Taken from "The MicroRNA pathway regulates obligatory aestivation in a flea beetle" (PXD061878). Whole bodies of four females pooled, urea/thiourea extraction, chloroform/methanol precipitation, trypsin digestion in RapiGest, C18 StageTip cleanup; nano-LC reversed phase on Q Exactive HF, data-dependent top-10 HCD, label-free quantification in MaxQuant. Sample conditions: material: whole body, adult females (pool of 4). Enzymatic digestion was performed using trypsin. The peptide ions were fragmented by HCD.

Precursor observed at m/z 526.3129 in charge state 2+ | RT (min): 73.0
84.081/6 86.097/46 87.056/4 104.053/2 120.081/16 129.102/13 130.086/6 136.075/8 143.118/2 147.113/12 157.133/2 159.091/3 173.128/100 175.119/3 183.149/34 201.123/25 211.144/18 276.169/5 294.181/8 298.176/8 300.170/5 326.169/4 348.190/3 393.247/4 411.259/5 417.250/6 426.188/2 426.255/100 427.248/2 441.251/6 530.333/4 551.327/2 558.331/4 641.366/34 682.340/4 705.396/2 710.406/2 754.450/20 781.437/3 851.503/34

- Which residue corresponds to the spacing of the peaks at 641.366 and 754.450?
  For a gap of 113.084, the match is leucine or isoleucine (L/I), with residue mass 113.084.

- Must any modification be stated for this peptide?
  No, there is none to report.

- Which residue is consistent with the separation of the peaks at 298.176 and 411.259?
  The spacing of 113.083 matches leucine or isoleucine (L/I), whose residue mass is 113.084.

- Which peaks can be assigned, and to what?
  426.26 is y7++, 173.13 is a2, 86.10 is imm L/I, 641.37 is y5, 851.50 is y7, 183.15 is internal LP-CO, 201.12 is b2, 754.45 is y6, 211.14 is internal LP, 120.08 is imm F, 129.10 is y1-H2O, 147.11 is y1, 294.18 is y2, 298.18 is b3, 441.25 is y3, 130.09 is y1-NH3, 417.25 is y7-H2O++, 84.08 is imm K-NH3, 276.17 is y2-H2O, 411.26 is b4, 558.33 is internal PLSLF, 393.25 is b4-H2O, 348.19 is internal SLF, 705.40 is internal PLSLFF

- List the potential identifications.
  {"SLPLSLFFK": "99%"}

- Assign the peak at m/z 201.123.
  The annotation at m/z 201.123 is b2, which stands for the first 2 residues (SL), charge 1+.